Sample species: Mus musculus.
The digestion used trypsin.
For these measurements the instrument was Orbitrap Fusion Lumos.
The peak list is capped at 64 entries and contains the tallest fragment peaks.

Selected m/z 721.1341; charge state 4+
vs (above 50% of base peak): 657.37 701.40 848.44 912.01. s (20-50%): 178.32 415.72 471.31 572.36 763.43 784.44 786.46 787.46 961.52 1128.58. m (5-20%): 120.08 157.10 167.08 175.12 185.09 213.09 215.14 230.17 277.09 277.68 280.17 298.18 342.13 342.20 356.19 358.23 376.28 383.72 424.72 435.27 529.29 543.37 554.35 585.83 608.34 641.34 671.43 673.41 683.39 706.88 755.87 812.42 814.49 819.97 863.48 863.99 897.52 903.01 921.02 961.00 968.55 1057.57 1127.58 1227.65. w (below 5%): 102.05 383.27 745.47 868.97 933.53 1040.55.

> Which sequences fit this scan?
[TMT6plex]-QLTEM[Oxidation]LPSILNQLGADS[Phospho]LTSLRR (prob. 90%); else [TMT6plex]-QLTEM[Oxidation]LPSILNQLGADSLTS[Phospho]LRR (prob. 5%)

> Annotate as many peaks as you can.
ion	m/z
imm E	102.05
internal PS-28	157.10
internal PS-18	167.08
y(1)	175.12
internal PS	185.09
internal LT	215.14
intact tag	230.17
internal EM[Oxidation]	277.09
internal LPS-18	280.17
internal LPS	298.18
internal LNQ	356.19
b(1)	358.23
b(2)	471.31
y(10)-98(2+)	529.29
b(3)-18	554.35
b(3)	572.36
y(11)-98(2+)	585.83
a(4)	673.41
b(4)-18	683.39
b(4)	701.40
y(13)-98(2+)	706.88
y(6)	745.47
y(13)(2+)	755.87
y(14)-98(2+)	763.43
b(5)-64	784.44
y(14)(2+)	812.42
y(7)-98	814.49
y(15)-98(2+)	819.97
b(5)	848.44
y(16)-98(2+)	863.48
y(16)-98(2+) isotope	863.99
b(6)-64	897.52
y(17)-98(2+)	912.01
a(6)	933.53
y(17)(2+)	961.00
b(6)	961.52
y(18)-98(2+)	968.55
y(10)-98	1057.57
b(8)-17	1128.58

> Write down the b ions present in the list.
b1, b2, b3, b4, b5 and b6.

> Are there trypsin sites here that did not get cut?
Yes, 1; the enzyme did not cut after R22.

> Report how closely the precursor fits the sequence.
By calculation the m/z is 721.1319, which means an error of +3.1 ppm.

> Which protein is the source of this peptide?
Transcription factor BTF3 (Btf3, Q64152), residues 140 to 162.